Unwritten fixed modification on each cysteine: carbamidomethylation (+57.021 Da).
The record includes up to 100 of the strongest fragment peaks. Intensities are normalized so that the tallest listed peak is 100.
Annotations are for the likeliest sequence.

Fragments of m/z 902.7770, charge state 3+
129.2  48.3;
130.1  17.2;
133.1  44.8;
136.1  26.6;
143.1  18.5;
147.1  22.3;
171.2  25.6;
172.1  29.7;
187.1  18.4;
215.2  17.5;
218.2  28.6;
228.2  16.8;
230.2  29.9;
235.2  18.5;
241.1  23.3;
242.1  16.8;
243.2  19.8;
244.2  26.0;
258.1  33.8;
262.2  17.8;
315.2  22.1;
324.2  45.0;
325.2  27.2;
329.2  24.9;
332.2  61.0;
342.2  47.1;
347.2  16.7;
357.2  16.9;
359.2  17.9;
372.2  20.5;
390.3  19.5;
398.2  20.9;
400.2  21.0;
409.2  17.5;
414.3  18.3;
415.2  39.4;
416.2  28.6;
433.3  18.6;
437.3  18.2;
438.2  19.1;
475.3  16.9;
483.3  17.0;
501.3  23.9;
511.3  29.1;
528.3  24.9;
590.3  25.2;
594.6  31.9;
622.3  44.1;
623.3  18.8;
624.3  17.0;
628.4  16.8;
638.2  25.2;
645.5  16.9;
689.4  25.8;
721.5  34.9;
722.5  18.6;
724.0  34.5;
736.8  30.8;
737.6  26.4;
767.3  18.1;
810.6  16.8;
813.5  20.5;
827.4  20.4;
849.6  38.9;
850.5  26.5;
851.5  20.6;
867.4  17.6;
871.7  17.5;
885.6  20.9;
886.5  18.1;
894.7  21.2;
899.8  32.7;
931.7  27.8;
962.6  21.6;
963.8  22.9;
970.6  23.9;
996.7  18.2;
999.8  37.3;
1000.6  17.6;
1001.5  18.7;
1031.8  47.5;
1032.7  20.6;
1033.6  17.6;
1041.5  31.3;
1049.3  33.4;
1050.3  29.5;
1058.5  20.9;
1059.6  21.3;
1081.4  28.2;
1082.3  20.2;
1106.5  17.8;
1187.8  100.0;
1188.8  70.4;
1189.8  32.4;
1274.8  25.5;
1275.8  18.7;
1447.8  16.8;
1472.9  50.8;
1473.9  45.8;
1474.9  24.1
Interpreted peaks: [(147.1, "y(1)"), (218.2, "y(2)"), (347.2, "y(3)"), (475.3, "y(4)"), (622.3, "y(5)"), (721.5, "y(6)"), (849.6, "y(7)"), (962.6, "y(8)"), (1033.6, "y(9)"), (1187.8, "y(11)"), (594.6, "y(11)^2"), (1274.8, "y(12)"), (1472.9, "y(14)"), (736.8, "y(14)^2"), (810.6, "y(15)^2"), (931.7, "y(18)^2"), (1031.8, "y(20)^2"), (1081.4, "y(21)^2"), (172.1, "b(2)"), (332.2, "b(3)"), (433.3, "b(4)"), (129.2, "y(1)-H2O"), (329.2, "y(3)-H2O"), (315.2, "b(3)-NH3"), (415.2, "b(4)-H2O"), (528.3, "b(5)-H2O"), (827.4, "b(8)-H2O"), (1059.6, "a(11)"), (623.3, "y(5)+i"), (722.5, "y(6)+i"), (850.5, "y(7)+i"), (1188.8, "y(11)+i"), (1275.8, "y(12)+i"), (1473.9, "y(14)+i")]
Candidate: NGCTIVAEGANM(ox)PTSPGAIKVFQEAK, confident
PTMs: oxidation on M12; Formula: C115H188N32O39S2; Monoisotopic mass: 2705.3153 Da; Backbone bonds with an ion: 19 of 25; Residues the ladder does not order: N1-G2, A7-E8, G9-N11, P13-T14, P16-G17

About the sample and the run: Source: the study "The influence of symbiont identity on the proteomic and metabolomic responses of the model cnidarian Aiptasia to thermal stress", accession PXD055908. Species sampled: Exaiptasia diaphana. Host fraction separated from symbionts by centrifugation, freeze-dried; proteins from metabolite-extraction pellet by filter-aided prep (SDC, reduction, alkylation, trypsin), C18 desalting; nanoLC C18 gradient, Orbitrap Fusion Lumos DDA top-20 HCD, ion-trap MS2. The sample: material: host tissue fraction (symbionts removed). Digestion: trypsin. The instrument in this experiment was Orbitrap Fusion Lumos; ions were fragmented by HCD. Expect fragment mass errors of up to 0.5 m/z.